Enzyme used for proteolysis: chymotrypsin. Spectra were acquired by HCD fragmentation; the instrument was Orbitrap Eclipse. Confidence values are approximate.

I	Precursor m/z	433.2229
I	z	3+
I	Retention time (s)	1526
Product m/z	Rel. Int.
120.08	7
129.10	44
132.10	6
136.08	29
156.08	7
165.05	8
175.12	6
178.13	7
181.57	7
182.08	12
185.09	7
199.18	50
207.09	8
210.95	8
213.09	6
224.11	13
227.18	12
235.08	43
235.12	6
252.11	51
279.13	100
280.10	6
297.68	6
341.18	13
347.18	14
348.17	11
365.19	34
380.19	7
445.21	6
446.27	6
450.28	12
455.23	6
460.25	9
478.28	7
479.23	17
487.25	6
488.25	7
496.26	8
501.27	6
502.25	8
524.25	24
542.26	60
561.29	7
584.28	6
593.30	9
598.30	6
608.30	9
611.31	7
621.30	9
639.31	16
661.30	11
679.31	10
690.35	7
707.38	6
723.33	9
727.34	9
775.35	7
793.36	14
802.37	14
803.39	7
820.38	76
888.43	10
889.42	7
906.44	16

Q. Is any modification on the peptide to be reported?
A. No reportable modification.

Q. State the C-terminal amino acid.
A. Y, tyrosine.

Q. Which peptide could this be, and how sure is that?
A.
1. LLNHPDKGGSPY: 90%
2. ILNHPDKGGSPY: 5%
These differ only by I and L, which have the same mass.

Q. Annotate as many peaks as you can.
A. imm(Y) 136.08, y1 182.08, a2 199.18, b2 227.18, y2 279.13, int. PDK 341.18, int. LNH 365.19, a4 450.28, int. PDKGG 455.23, b4 478.28, y9^2 479.23, int. PDKGGS 542.26, y11-17^2 584.28, y6 608.30, b6 690.35, y7 723.33, y8-18 802.37, y8 820.38